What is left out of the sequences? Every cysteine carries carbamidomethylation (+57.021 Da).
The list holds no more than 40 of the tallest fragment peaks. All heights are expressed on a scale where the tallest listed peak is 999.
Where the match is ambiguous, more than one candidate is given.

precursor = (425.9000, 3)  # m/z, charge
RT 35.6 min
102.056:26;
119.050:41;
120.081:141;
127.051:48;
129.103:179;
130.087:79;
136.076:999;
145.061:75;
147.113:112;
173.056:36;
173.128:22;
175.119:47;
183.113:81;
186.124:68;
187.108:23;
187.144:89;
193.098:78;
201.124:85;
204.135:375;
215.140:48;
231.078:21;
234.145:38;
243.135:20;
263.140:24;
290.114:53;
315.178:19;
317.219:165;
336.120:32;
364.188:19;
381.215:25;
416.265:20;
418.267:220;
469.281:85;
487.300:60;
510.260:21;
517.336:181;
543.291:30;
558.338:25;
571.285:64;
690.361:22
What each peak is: y1 +R at 175.119, y3 +QI at 416.265, y4 +A at 487.300, y5 +A at 558.338, b5 at 571.285, a1 at 102.056, a5 at 543.291, immonium F at 120.081
Matches:
1. ERVGEFAAQIR: 90%
Modifications: none
Molecular formula: C55H90N18O17
Calculated mass: 1274.6731 Da
Mass error: +3.9 ppm
Share of listed intensity explained: 11%
Cleavages seen: 5 of 10
Probably co-isolated: DGYVTLGK (2+), giving y1 at 147.113, b2 at 173.056, y2 at 204.135, y3 at 317.219, b3 at 336.120, y4 at 418.267, y5 at 517.336

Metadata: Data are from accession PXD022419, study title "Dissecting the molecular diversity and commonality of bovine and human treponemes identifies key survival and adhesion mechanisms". Experimental condition: material: cell pellet. The peptides come from proteins digested with trypsin. Recorded on Q Exactive.